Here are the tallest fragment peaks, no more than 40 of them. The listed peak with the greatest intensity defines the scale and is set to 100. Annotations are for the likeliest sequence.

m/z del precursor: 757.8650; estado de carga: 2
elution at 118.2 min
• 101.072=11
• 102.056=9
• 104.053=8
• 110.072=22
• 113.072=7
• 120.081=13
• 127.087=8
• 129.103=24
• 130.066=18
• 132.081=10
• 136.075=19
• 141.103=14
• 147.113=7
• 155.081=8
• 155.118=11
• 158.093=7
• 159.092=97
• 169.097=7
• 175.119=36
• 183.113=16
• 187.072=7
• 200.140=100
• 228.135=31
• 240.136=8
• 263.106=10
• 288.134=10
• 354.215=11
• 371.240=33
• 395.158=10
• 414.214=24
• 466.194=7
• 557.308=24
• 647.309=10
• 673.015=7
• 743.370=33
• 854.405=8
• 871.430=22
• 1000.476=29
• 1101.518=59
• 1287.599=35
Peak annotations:
- 175.119: y1
- 371.240: y3
- 557.308: y5
- 743.370: y7
- 871.430: y8
- 1000.476: y9
- 1101.518: y10
- 1287.599: y11
- 228.135: b2
- 414.214: b3
- 158.093: y1-NH3
- 354.215: y3-NH3
- 854.405: y8-NH3
- 200.140: a2
- 187.072: internal GE
- 288.134: internal WT
- 101.072: imm Q
- 102.056: imm E
- 159.092: imm W
Putative IDs:
1) NLWTEQGEGEPVR, 99%
Intensity explained: 71% | Cleavages seen: 8 of 12 | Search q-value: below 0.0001 | Protein match: DNA 3'-5' helicase (L490_1985, A0ABR4RCE1) | Neutral mass: 1513.715 Da

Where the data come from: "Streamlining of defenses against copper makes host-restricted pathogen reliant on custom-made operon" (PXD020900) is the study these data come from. The sample is from Bordetella bronchiseptica. Experimental condition: material: cells; medium: Stainer-Scholte medium. Proteolytic enzyme: trypsin. For these measurements the instrument was Q Exactive.